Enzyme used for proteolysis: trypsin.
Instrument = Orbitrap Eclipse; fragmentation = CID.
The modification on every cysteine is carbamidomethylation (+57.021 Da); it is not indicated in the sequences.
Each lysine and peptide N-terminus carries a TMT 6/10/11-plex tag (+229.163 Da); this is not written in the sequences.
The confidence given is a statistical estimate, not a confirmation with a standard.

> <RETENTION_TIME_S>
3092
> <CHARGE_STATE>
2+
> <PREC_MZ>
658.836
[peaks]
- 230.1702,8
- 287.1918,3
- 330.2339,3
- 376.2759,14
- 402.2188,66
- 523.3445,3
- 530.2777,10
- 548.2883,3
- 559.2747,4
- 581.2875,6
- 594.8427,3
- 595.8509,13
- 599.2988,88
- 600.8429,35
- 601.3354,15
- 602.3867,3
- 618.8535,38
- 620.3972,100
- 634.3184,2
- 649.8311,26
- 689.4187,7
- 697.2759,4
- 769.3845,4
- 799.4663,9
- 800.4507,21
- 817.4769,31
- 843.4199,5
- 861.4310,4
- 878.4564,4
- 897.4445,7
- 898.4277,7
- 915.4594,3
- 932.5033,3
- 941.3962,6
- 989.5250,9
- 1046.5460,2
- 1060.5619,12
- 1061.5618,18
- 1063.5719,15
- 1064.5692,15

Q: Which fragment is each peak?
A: y1 at 376.28 | y2 at 523.34 | y3 at 620.40 | y5 at 915.46 | b1 at 287.19 | b2 at 402.22 | b3 at 530.28 | b4 at 697.28 | b6 at 941.40 | y3-H2O at 602.39 | y4-H3PO4 at 689.42 | y4-H2O at 769.38 | y5-H3PO4 at 817.48 | y5-H2O at 897.44 | y5-NH3 at 898.43 | y6-H3PO4 at 932.50 | b4-H3PO4 at 599.30 | b6-H3PO4 at 843.42 | precursor-H2O++ at 649.83 | intact tag at 230.17

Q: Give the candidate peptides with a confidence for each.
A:
1. GDQS(ph)PFK (prob. 99%)

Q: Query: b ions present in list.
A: b1, b2, b3, b4 and b6.

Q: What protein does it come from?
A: DNA-directed RNA polymerase subunit (PF3D7_0318200, O77375), residues 1220 to 1226.